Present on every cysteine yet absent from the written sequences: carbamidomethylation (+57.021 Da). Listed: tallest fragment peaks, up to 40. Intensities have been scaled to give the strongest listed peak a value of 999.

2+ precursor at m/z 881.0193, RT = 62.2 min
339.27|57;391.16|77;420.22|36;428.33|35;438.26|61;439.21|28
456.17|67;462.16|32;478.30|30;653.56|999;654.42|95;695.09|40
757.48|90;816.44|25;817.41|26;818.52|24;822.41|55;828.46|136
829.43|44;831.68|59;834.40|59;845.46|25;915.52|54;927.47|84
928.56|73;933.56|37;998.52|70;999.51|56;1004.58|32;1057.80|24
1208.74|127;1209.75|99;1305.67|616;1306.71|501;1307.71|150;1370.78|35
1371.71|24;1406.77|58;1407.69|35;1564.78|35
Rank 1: VPSATPPLAVAPVVAPFK
Confidence: firm, 99%
PTMs: none | Elemental formula: C85H137N19O21 | Calculated mass: 1760.0236 Da | Intensity explained: 84% | Bonds covered: 10 of 17 | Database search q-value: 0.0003 | From protein: Cyclin 12, L-type (TCDM_03507, V5BNQ3) | Location: 386-403 | Taxon: Trypanosoma cruzi | Measured neutral mass: 1760.024 Da | Order not shown by the fragments: V1-P2, S3-A4, P7-L8, P12-V14, P16-K18
Peak identities: y3 = 391.16, y4 = 462.16, y7 = 757.48, y8 = 828.46, y9 = 927.47, y10 = 998.52, y12 = 1208.74, y13 = 1305.67, y13 2+ = 653.56, y14 = 1406.77, y16 = 1564.78, b5 = 456.17, b9 = 834.40, b10 = 933.56, b11 = 1004.58, b15 = 1370.78, y17-H2O 2+ = 822.41, b5-H2O = 438.26, b9-H2O = 816.44, b9-NH3 = 817.41, b10-H2O = 915.52, y8 isotope = 829.43, y10 isotope = 999.51, y12 isotope = 1209.75, y13 isotope = 1306.71, b15 isotope = 1371.71, y14 isotope = 1407.69

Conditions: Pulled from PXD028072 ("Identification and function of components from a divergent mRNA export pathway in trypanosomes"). organism=Trypanosoma cruzi Dm28c. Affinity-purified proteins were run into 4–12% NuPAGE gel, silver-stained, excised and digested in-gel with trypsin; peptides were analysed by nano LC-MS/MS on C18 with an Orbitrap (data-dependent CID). Conditions of this sample: strain: Dm28c; treatment: pull-down bait TcSub2. The protease used was trypsin. Spectra from LTQ Orbitrap XL ETD. Fragments were measured at unit resolution, so match them within 0.5 m/z.